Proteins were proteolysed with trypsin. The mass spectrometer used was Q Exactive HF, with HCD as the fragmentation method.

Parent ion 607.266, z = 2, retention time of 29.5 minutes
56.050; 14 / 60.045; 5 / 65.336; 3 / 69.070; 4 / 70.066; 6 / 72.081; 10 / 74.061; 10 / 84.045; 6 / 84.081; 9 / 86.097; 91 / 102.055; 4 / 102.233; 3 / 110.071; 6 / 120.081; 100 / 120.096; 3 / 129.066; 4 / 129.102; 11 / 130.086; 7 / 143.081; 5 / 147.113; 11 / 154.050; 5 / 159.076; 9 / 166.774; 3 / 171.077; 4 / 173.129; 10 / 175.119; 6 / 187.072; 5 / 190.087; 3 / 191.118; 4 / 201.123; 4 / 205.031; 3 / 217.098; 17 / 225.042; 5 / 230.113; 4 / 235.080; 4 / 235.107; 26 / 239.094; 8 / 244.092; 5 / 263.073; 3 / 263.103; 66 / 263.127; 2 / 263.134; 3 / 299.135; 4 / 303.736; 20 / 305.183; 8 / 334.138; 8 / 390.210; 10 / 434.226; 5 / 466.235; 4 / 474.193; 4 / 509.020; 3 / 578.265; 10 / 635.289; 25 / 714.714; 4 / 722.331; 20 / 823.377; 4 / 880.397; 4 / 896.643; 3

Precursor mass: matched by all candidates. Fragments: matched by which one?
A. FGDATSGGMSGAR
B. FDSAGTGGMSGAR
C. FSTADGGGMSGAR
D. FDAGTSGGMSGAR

D. b and y ions that find a matching peak: 6 for A, 5 for B, 5 for C and 9 for D.

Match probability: 99%
Peak assignments:
175.119  y1
390.210  y4
578.265  y6
635.289  y7
722.331  y8
823.377  y9
880.397  y10
263.103  b2
334.138  b3
474.193  b5-H2O
235.107  a2
129.066  int AG
159.076  int GT
187.072  int DA
230.113  int AGT
244.092  int DAG
60.045  imm S
74.061  imm T
120.081  imm F